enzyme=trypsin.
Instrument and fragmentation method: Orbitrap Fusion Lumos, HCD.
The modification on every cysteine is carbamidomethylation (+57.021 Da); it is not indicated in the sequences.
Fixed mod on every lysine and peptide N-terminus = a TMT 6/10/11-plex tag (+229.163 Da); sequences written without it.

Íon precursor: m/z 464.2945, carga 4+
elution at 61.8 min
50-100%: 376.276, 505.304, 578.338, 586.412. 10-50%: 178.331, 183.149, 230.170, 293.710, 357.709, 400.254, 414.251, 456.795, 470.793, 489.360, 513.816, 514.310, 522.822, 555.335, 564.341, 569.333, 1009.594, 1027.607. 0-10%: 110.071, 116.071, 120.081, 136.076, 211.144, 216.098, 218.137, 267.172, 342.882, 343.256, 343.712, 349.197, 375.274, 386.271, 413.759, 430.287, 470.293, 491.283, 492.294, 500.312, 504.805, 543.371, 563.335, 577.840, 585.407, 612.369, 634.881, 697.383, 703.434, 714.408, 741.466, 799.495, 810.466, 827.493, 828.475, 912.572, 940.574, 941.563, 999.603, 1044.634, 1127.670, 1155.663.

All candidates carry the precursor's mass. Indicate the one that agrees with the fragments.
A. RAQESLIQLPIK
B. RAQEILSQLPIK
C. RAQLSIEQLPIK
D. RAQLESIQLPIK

Candidate B. How many b and y ions match? 12 for A, 16 for B, 10 for C and 12 for D.

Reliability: confident
Annotated peaks: y1 = 376.276; y2 = 489.360; y3 = 586.412; y3(2+) = 293.710; b1 = 386.271; b4 = 714.408; b4(2+) = 357.709; b5 = 827.493; b5(2+) = 414.251; b6 = 940.574; b6(2+) = 470.793; b7 = 1027.607; b7(2+) = 514.310; b8 = 1155.663; b8(2+) = 578.338; b9(2+) = 634.881; b4-NH3 = 697.383; b4-NH3(2+) = 349.197; b5-NH3 = 810.466; b7-H2O = 1009.594; b7-H2O(2+) = 505.304; b8-H2O(2+) = 569.333; a5 = 799.495; a8 = 1127.670; int LP-CO = 183.149; int LP = 211.144; int SQ = 216.098; intact tag = 230.170